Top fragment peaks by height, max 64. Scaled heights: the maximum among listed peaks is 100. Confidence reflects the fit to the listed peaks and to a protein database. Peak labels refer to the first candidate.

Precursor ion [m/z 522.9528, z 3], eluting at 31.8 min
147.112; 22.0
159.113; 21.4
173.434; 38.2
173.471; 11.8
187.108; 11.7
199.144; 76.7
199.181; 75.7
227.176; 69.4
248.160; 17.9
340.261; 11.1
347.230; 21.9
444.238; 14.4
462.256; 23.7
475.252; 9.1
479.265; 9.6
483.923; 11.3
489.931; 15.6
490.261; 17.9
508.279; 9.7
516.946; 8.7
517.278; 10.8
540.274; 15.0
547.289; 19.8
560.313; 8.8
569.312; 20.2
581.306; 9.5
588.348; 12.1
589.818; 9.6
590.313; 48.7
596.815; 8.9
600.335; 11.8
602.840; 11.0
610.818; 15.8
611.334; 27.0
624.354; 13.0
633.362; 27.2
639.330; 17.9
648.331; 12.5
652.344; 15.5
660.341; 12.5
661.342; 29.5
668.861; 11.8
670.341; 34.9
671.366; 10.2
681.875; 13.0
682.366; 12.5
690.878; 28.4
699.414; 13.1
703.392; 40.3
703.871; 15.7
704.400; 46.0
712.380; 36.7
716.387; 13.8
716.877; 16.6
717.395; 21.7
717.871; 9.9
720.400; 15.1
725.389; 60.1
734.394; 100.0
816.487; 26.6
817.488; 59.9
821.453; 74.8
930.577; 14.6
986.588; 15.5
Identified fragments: 147.112: y1 +K, 248.160: y2 +T, 569.312: y10^2+, 633.362: y11^2+ +K, 690.878: y12^2+ +D, 734.394: y13^2+ +S, 489.931: y13^3+, 187.108: b2 +VS, 600.335: b6, 699.414: b7 +V, 660.341: b12^2+, 475.252: y8-18^2+, 560.313: y10-18^2+, 624.354: y11-18^2+, 681.875: y12-18^2+, 725.389: y13-18^2+, 682.366: b7-17, 159.113: a2, 516.946: prec-18^3+, 517.278: prec-17^3+, 490.261: y13^3+ 13C
Match: VSDKIGVIENLLTK and a calcium ion in place of two protons (+37.947 Da), position not fixed by the fragments
Reliability: high
Other candidates: -
From protein: Phosphoglycerate kinase (pgk, Q8RFN7)
Protein's organism: Fusobacterium nucleatum
Neutral mass: 1565.837 Da

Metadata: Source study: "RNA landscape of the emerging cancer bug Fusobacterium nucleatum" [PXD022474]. organism=Fusobacterium nucleatum subsp. nucleatum ATCC 23726. Sample details: strain: ATCC 23726. The proteins had been digested by trypsin. Run on Orbitrap Fusion, fragmented with HCD.